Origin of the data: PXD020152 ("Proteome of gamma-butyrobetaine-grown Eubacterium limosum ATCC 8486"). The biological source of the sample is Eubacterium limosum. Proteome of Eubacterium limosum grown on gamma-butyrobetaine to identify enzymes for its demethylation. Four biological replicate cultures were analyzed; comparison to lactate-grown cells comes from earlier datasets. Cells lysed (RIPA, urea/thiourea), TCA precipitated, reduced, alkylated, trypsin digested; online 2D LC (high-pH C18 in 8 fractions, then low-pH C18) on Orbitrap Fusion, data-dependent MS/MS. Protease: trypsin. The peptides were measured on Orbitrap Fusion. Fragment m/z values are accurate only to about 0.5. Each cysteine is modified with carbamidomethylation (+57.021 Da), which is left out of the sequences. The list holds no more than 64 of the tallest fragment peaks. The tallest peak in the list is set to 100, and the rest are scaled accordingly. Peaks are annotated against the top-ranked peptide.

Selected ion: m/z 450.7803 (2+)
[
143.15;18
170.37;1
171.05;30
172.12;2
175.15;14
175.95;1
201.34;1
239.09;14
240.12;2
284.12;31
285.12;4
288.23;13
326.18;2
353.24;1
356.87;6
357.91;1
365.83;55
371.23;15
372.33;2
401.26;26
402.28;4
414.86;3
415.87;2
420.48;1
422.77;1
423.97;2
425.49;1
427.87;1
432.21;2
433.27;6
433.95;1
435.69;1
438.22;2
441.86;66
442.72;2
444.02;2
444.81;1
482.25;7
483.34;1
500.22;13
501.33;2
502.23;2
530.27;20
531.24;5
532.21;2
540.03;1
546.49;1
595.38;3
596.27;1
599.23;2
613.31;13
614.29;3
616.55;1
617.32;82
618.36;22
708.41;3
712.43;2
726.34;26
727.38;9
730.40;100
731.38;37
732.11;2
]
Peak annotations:
- y1 +R, 175.15
- y2 +L, 288.23
- y3 +I, 401.26
- y4 +E, 530.27
- y5 +S, 617.32
- y6 +L, 730.40
- y6++, 365.83
- b2 +GI, 171.05
- b3 +L, 284.12
- b4 +S, 371.23
- b5 +E, 500.22
- b6 +I, 613.31
- b7 +L, 726.34
- b5-H2O, 482.25
- b6-H2O, 595.38
- b7-H2O, 708.41
- a2, 143.15
- p-H2O++, 441.86
- b4 isotope, 372.33
- y3 isotope, 402.28
- b5-H2O isotope, 483.34
- b5 isotope, 501.33
- y4 isotope, 531.24
- b6-H2O isotope, 596.27
- b6 isotope, 614.29
- y5 isotope, 618.36
- b7 isotope, 727.38
- y6 isotope, 731.38
Candidates:
  GILSEILR	very high
Mods: none | Elemental formula: C40H73N11O12 | Calculated monoisotopic mass: 899.5440 Da | Error: +2.3 ppm | Intensity explained: 89% | Bonds covered: 6 of 7 | Protein: Selenide, water dikinase (selD, A0ABT5UQ96) | Position in protein: 115-122 | Organism: Eubacterium limosum | Precursor neutral mass: 899.546 Da | Order not shown by the fragments: G1-I2